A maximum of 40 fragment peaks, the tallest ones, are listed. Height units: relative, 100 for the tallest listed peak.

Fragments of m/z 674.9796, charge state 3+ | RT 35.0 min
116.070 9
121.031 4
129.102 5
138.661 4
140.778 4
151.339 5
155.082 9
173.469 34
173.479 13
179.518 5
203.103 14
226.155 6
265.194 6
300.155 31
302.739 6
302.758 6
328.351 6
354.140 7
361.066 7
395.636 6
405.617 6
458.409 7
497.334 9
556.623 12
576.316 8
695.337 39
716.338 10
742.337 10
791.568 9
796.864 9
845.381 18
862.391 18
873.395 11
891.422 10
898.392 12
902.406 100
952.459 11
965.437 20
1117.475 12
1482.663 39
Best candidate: GPSPPSTAPGGSGAGEERMPPS, 0.90
Mods: none | Calculated monoisotopic mass: 2021.9113 Da | Backbone bonds with an ion: 8 of 21 | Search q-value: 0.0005 | Protein's organism: Homo sapiens
Labelled peaks:
116.070 9 ?
121.031 4 ?
129.102 5 ?
138.661 4 ?
140.778 4 ?
151.339 5 ?
155.082 9 b2
173.469 34 ?
173.479 13 ?
179.518 5 ?
203.103 14 y2
226.155 6 ?
265.194 6 ?
300.155 31 y3
302.739 6 ?
302.758 6 ?
328.351 6 ?
354.140 7 ?
361.066 7 ?
395.636 6 ?
405.617 6 ?
458.409 7 ?
497.334 9 ?
556.623 12 ?
576.316 8 ?
695.337 39 b8
716.338 10 y6
742.337 10 ?
791.568 9 ?
796.864 9 b18(2+)
845.381 18 y7
862.391 18 b19(2+)
873.395 11 ?
891.422 10 ?
898.392 12 ?
902.406 100 y8
952.459 11 ?
965.437 20 ?
1117.475 12 ?
1482.663 39 y16-H2O

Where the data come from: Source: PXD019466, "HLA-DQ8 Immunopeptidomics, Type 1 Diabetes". The sample was sourced from Homo sapiens. Experimental condition: material: B lymphoblastoid cells (EBV-transformed), HLA-DQ8 immunopurified peptides; extract: anti-HLA-DQ immunoaffinity, acid elution. Proteolytic digestion was not part of the sample preparation. Measurements were performed with Orbitrap Fusion as the instrument.